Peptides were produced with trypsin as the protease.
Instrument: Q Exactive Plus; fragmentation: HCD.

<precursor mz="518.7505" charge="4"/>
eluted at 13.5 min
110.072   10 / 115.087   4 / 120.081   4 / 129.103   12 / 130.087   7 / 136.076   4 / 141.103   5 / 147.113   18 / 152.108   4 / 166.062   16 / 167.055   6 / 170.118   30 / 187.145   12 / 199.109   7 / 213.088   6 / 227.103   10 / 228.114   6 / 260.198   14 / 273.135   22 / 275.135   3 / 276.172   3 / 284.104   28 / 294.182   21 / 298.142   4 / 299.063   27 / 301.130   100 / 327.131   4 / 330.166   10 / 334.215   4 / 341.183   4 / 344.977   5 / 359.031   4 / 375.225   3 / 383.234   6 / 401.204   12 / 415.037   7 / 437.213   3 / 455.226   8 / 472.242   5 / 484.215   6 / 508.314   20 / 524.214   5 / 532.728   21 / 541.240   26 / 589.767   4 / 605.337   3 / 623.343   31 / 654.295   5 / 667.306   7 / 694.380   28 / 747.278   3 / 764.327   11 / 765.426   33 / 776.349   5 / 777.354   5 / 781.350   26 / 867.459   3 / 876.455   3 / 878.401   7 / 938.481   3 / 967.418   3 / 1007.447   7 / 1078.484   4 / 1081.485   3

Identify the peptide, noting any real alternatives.
YHPDKNPDNPEAADK[hydroxyisobutyryl]FK
Match probability: 90%

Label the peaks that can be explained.
110.072 → immonium H
120.081 → immonium F
129.103 → y1-H2O
130.087 → y1-NH3
136.076 → immonium Y
147.113 → y1
199.109 → PE-CO internal
213.088 → PD internal
227.103 → PE internal
273.135 → a2
276.172 → y2-H2O
294.182 → y2
298.142 → PEA internal
301.130 → b2
327.131 → NPD internal
330.166 → DK[hydroxyisobutyryl] internal
341.183 → PDK internal
401.204 → ADK[hydroxyisobutyryl] internal
455.226 → PDKN internal
472.242 → AADK[hydroxyisobutyryl] internal
484.215 → b8²⁺
508.314 → y3
532.728 → b9-NH3²⁺
541.240 → b9²⁺
589.767 → b10²⁺
605.337 → y4-H2O
623.343 → y4
654.295 → b11²⁺
667.306 → PDKNPD internal
694.380 → y5
876.455 → y7-H2O

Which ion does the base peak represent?
The ion at m/z 301.130 is b2, corresponding to the first 2 residues (YH), charge 1+.

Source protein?
DnaJ homolog subfamily C member 5 (Dnajc5, P60904), residues 42 to 58.

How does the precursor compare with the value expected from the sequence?
m/z calculated: 518.7484. Resulting error: +4.0 ppm.

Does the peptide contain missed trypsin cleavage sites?
1, after K5.